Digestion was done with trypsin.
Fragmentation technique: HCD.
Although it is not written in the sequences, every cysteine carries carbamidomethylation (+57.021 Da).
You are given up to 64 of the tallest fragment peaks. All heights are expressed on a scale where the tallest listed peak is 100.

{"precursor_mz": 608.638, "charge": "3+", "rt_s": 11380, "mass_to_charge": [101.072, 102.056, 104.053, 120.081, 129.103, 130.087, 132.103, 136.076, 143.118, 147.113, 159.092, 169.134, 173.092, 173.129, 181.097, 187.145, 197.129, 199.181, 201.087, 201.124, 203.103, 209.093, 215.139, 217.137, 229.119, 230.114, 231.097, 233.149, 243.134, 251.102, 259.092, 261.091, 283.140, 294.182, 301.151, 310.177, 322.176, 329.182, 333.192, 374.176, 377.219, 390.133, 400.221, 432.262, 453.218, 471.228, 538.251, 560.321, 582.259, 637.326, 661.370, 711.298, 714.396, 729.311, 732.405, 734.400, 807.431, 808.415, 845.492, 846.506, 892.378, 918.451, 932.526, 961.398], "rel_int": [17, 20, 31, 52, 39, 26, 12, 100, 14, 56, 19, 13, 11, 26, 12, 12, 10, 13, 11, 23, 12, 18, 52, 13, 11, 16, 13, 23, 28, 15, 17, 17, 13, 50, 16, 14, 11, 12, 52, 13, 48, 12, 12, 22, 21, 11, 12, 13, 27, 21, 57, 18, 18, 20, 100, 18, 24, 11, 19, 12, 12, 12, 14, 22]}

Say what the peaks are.
147.11 -> y1+ | 333.19 -> y2+ | 432.26 -> y3+ | 560.32 -> y4+ | 661.37 -> y5+ | 732.41 -> y6+ | 845.49 -> y7+ | 932.53 -> y8+ | 471.23 -> b4+ | 729.31 -> b6+ | 892.38 -> b7+ | 129.10 -> y1-H2O+ | 130.09 -> y1-NH3+ | 714.40 -> y6-H2O+ | 209.09 -> b2-H2O+ | 322.18 -> b3-H2O+ | 453.22 -> b4-H2O+ | 582.26 -> b5-H2O+ | 711.30 -> b6-H2O+ | 961.40 -> b8-H2O+ | 102.06 -> a1+ | 173.09 -> int(AT) | 173.13 -> int(SI-CO) | 201.12 -> int(SI) | 230.11 -> int(TQ) | 231.10 -> int(EE-CO) | 251.10 -> int(YS) | 259.09 -> int(EE) | 261.09 -> int(ME) | 283.14 -> int(ATQ-H2O) | 301.15 -> int(ATQ) | 329.18 -> int(TQV) | 374.18 -> int(LME) | 390.13 -> int(MEE) | 400.22 -> int(ATQV) | 101.07 -> imm(Q) | 104.05 -> imm(M) | 136.08 -> imm(Y) | 159.09 -> imm(W)

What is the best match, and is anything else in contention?
EPLMEEYSIATQVWK, probability 99%

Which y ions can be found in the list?
y1, y2, y3, y4, y5, y6, y7 and y8.

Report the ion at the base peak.
m/z 732.405, ion y6+, the last 6 residues (ATQVWK), charge 1+.

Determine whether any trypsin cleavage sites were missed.
Count: 0.